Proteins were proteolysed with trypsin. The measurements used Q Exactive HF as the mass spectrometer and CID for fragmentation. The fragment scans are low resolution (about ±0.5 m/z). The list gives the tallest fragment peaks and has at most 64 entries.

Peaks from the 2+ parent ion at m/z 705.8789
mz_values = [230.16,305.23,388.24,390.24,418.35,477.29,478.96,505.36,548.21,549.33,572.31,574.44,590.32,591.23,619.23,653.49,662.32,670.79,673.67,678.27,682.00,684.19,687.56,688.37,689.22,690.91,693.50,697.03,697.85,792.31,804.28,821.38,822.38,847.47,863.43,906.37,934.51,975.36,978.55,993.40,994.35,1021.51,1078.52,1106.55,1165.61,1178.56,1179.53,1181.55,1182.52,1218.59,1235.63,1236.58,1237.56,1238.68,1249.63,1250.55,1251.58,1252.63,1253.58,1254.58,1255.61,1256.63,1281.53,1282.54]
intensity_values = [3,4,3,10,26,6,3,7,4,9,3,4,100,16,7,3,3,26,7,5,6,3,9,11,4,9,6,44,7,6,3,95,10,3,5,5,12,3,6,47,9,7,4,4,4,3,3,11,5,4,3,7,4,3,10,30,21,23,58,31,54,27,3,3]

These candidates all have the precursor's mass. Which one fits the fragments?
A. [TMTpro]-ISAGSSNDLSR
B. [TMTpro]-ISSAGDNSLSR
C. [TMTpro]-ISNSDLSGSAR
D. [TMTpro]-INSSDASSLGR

Pick C, [TMTpro]-ISNSDLSGSAR. b and y ion matches: 6 for A, 6 for B, 15 for C and 8 for D.

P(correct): 0.99
Peaks accounted for:
590.32  y6
821.38  b5
993.40  y10
697.03  parent-H2O++
418.35  b1
591.23  y6 isotope
934.51  b6
688.37  b4-H2O or y7-NH3
822.38  b5 isotope
390.24  y4
994.35  y10 isotope
619.23  b3
1236.58  b10
505.36  b2
1021.51  b7
792.31  y8
906.37  y9
1237.56  b10 isotope
1078.52  b8
1218.59  b10-H2O
1165.61  b9
572.31  y6-H2O
975.36  y10-H2O